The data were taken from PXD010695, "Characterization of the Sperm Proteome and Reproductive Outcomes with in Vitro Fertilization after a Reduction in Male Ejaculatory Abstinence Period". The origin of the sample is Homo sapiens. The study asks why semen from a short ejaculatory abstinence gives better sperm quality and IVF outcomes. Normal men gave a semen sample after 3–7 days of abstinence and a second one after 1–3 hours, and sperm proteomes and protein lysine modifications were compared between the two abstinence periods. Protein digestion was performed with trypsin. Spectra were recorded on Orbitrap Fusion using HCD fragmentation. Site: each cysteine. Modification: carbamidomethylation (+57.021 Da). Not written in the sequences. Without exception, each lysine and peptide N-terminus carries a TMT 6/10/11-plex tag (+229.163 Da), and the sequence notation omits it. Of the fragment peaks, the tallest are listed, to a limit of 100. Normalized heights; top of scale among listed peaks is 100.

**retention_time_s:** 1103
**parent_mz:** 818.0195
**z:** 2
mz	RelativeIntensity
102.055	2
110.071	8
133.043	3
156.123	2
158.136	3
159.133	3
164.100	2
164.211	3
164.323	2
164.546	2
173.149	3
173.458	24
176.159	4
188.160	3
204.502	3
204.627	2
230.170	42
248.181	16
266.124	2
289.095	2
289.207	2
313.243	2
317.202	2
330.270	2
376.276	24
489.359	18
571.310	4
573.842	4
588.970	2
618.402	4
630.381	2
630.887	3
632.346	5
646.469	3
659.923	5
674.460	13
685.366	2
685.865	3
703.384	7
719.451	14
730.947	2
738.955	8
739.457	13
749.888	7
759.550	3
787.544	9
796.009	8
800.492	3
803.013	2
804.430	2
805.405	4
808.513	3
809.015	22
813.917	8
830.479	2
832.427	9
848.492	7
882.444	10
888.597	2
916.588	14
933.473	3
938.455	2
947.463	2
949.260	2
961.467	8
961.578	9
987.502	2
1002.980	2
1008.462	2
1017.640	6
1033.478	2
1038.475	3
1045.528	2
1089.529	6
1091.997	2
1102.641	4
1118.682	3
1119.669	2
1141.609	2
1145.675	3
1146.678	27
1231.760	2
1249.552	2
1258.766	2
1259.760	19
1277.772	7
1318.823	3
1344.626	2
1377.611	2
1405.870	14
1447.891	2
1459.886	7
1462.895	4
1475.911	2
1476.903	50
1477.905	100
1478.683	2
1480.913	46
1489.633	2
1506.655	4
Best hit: SKIETEIK (near certain, 99%)
Mass error: +1.3 ppm | Share of listed intensity explained: 35% | Backbone bonds with an ion: 7 of 7 | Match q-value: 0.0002 | Protein's organism: Homo sapiens | Residues the ladder does not order: none
Assigned peaks: y1 +K = 376.28 | y2 +I = 489.36 | y3 +E = 618.40 | y4 +T = 719.45 | y5 +E = 848.49 | y6 +I = 961.58 | y7 +K = 1318.82 | y7 2+ = 659.92 | b1 +S = 317.20 | b2 +K = 674.46 | b3 +I = 787.54 | b4 +E = 916.59 | b5 +T = 1017.64 | b6 +E = 1146.68 | b6 2+ = 573.84 | b7 +I = 1259.76 | b7 2+ = 630.38 | y5-H2O = 830.48 | a1 = 289.21 | a2 = 646.47 | a3 = 759.55 | a4 = 888.60 | a6 = 1118.68 | a7 = 1231.76 | precursor-H2O 2+ = 809.02 | E immonium = 102.06 | intact tag = 230.17